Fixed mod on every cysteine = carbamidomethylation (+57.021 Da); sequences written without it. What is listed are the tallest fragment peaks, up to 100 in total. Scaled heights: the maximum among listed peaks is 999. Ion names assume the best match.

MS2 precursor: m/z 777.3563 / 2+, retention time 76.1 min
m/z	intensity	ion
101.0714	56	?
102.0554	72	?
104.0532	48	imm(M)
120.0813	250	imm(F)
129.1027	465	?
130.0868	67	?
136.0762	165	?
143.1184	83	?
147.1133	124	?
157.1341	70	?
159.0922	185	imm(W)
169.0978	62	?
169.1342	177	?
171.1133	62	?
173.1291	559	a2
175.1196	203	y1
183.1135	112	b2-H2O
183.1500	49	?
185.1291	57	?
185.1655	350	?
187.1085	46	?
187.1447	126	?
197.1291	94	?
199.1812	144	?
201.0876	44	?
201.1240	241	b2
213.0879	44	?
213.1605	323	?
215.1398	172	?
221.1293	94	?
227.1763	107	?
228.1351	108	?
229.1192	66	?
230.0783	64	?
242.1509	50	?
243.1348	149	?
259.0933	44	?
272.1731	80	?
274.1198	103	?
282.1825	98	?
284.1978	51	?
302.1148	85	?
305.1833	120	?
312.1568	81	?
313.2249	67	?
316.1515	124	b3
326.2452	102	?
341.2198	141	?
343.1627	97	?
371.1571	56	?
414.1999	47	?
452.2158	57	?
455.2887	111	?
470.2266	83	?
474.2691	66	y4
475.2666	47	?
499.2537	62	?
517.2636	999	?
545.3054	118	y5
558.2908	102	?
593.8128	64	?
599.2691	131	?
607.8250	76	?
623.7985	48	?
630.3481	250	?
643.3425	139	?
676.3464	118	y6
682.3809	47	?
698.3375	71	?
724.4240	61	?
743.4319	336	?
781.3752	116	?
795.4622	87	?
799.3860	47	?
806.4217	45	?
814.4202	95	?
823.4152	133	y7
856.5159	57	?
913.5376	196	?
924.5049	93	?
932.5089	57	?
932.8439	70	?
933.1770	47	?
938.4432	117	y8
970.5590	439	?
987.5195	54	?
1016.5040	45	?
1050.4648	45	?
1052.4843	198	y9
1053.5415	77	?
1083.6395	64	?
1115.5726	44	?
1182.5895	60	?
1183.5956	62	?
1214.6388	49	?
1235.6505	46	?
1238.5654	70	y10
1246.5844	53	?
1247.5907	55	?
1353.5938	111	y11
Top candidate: TVDWNDFMAAIDR
Probability correct: 0.99
Modified residues: none | Molecular formula: C68H100N18O22S | Calculated monoisotopic mass: 1552.6980 Da | Matched intensity: 22% | Bonds covered: 9 of 12 | Precursor neutral mass: 1552.698 Da | Order not fixed by the main ion series: T1-V2, A10-D12

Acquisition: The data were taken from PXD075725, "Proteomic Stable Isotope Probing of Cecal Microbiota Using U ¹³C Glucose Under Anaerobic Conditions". Sample details: organism: mouse cecal microbiota; treatment: 100% U-13C glucose labelling; medium: deoxygenated M9 medium with 0.3 g/L sodium thioglycolate; setting: anaerobic incubation. The protease used was trypsin. MS instrument: Orbitrap Fusion Lumos | fragmentation: HCD.